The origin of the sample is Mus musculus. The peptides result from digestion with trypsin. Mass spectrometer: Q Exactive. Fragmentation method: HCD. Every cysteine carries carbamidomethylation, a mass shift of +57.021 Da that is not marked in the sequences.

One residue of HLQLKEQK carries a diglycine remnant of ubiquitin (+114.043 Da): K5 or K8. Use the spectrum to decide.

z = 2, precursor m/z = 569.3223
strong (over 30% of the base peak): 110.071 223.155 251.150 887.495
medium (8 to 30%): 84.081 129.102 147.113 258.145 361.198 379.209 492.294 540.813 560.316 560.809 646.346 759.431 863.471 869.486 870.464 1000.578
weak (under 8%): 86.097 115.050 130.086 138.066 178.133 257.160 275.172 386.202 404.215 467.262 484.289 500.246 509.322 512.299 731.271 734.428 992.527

Answer: K5 (HLQLK[GG]EQK). The ion evidence from y1 at 147.113, y2 at 275.172 and b6 at 863.471 matches a modified K5 and not a modification on K8.

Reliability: almost certain, 99%
Ions assigned: 147.113 y1; 275.172 y2; 404.215 y3; 646.346 y4; 759.431 y5; 887.495 y6; 1000.578 y7; 251.150 b2; 379.209 b3; 492.294 b4; 734.428 b5; 863.471 b6; 129.102 y1-H2O; 130.086 y1-NH3; 257.160 y2-H2O; 258.145 y2-NH3; 386.202 y3-H2O; 869.486 y6-H2O; 870.464 y6-NH3; 361.198 b3-H2O; 223.155 a2; 560.316 prec-H2O++; 560.809 prec-NH3++; 484.289 int(QLK[GG]); 500.246 int(K[GG]EQ); 84.081 Imm-K-NH3; 86.097 Imm-L/I; 110.071 Imm-H